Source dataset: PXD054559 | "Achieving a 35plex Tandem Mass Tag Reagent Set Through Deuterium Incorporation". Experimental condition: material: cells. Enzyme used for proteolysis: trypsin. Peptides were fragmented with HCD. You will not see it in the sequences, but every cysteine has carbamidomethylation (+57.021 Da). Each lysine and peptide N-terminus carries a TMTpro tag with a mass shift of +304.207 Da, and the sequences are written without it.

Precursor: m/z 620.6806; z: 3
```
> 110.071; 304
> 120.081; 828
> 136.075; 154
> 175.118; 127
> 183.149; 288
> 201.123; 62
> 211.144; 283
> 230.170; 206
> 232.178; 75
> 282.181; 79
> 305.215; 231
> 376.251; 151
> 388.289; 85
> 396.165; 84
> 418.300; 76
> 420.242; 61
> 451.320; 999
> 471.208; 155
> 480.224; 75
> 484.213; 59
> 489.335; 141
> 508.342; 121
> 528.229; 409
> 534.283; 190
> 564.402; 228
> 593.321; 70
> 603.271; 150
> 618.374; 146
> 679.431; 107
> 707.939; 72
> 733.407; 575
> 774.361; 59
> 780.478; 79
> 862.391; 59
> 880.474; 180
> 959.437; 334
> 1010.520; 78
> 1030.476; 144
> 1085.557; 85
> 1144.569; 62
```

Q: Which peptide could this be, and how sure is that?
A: ALEDFEATDLK
Confidence in the match: very high

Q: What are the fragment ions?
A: 451.320 (y1); 564.402 (y2); 679.431 (y3); 780.478 (y4); 376.251 (b1); 489.335 (b2); 618.374 (b3); 733.407 (b4); 880.474 (b5); 120.081 (imm F); 305.215 (tag ion)

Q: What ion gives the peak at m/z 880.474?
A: The peak at m/z 880.474 is the ion b5, which here means the first 5 residues (ALEDF), charge 1+.

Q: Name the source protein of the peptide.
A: Zinc finger protein 318 (ZNF318, Q5VUA4), residues 1997 to 2007.

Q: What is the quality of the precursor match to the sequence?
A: With a calculated m/z of 620.6797, the error comes to +1.4 ppm.

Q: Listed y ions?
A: y1, y2, y3 and y4.